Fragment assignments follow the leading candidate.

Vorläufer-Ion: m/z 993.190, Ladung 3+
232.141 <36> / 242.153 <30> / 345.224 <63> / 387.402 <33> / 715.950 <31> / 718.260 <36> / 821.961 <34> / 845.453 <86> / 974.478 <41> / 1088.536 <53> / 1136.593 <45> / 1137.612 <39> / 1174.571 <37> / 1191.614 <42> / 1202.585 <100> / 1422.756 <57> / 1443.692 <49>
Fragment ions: y2 +GR = 232.141, y3 +I = 345.224, y8 = 845.453, y9 +E = 974.478, y10 +N = 1088.536, y11 +N = 1202.585, y14 +GAI = 1443.692, b10 = 1136.593
Possible sequences:
1. ESIINSLHELWVLGAINNEGNLTDIGR (very likely)
PTMs: none | Calculated monoisotopic mass: 2976.5305 Da | Matched intensity: 58% | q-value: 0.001 | Precursor neutral mass: 2976.548 Da | Residues the ladder does not order: E1-L10, W11-L13, G14-I16, G20-D24, G26-R27

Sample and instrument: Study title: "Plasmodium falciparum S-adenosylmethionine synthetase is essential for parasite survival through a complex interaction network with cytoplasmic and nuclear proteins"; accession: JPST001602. Conditions of this sample: organism: Plasmodium falciparum; strain: NF54; extract: streptavidin pull-down of biotinylated proteins; method: nanoLC-MS/MS Orbitrap Exploris 480 DDA positive mode. The protein sample was treated with trypsin for digestion. How were the ions fragmented? By HCD.